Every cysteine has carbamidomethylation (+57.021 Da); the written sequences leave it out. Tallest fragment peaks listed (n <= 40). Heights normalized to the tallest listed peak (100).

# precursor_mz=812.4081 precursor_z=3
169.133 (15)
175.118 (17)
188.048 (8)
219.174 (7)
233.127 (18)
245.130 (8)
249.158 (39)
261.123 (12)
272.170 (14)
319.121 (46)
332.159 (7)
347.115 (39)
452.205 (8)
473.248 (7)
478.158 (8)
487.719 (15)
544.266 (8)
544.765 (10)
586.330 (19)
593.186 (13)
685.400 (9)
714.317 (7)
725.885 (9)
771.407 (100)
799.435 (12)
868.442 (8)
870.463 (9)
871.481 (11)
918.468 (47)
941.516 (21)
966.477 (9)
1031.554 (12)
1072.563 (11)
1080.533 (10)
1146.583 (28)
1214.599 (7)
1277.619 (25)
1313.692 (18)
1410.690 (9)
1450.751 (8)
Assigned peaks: 175.118 = y_1 | 272.170 = y_2 | 473.248 = y_4 | 586.330 = y_5 | 685.400 = y_6 | 799.435 = y_7 | 870.463 = y_8 | 941.516 = y_9 | 1072.563 = y_10 | 1313.692 = y_13 | 1450.751 = y_14 | 725.885 = y_14(2+) | 249.158 = a_2 | 332.159 = internal-PYA
Rank 1: YLPYAFTEHGAIMAANVLNSPR
Probability: 99%
Other contenders: n/a
Chemical formula: C111H167N29O31S | Calculated monoisotopic mass: 2434.2104 Da | Precursor mass error: -3.2 ppm | Intensity explained: 29% | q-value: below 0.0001 | Organism: Nitrospira moscoviensis
Probable second peptide in the scan: CWMDLFPASNAGVR [z=2] - 347.115 = b_2 | 478.158 = b_3 | 593.186 = b_4 | 771.407 = y_8 | 1031.554 = y_10 | 1146.583 = y_11

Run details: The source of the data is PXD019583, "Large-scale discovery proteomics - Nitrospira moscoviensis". The sample was taken from Nitrospira moscoviensis. Experimental condition: run type: fraction series; strain: M-1; genome: NZ_CP011801.1; material: cells; medium: NOB mineral salts medium with nitrite; setting: membrane bioreactor, steady state; extract: soluble protein fraction, high pH reversed-phase fractionated; fraction: high pH fraction 8. Cleaved with trypsin. Spectra from Q Exactive.